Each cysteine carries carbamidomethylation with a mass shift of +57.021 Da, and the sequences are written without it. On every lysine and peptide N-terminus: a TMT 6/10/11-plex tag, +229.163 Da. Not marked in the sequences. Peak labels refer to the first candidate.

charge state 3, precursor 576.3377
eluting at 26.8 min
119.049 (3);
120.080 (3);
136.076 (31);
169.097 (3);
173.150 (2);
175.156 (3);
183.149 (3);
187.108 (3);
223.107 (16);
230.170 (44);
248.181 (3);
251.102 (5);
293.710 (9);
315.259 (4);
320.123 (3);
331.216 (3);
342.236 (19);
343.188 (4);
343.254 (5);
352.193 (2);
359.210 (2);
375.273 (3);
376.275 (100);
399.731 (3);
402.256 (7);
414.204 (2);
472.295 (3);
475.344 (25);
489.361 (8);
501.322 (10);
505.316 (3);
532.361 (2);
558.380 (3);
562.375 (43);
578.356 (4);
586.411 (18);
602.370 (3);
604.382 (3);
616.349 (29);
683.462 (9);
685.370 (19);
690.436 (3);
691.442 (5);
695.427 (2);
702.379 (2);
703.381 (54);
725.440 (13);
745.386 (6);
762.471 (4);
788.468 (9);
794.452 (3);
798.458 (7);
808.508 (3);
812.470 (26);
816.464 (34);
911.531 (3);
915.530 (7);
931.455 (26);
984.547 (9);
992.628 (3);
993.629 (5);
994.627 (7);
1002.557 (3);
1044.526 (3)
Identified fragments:
ion	m/z
y1	376.28
y2	475.34
y3	562.38
y4	725.44
y5	812.47
y6	911.53
b1	331.22
b2	402.26
b3	501.32
b4	616.35
b5	703.38
b6	816.46
b7	915.53
b8	1002.56
y5-18	794.45
b5-18	685.37
b6-18	798.46
b8-18	984.55
a6	788.47
int VS-18	169.10
int VS	187.11
int SY-28	223.11
int SY	251.10
immonium Y	136.08
tag ion	230.17
Candidate peptides:
  TAVDSLVSYSVK: high, 99%
Modifications: only the fixed ones; Molecular formula: C72[13C]8H133N15[15N]2O24; Calculated monoisotopic mass: 1725.9918 Da; Mass error: -0.3 ppm; Bonds covered: 11 of 11; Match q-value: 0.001; Residues whose order the peaks leave open: none

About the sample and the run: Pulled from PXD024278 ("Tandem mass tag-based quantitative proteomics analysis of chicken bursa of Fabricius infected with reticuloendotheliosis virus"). Sample: Gallus gallus. Sample conditions: strain: specific-pathogen-free chicken; material: bursa of Fabricius; fraction: 8. Digest: trypsin. Note that the data were acquired on Q Exactive Plus with HCD fragmentation.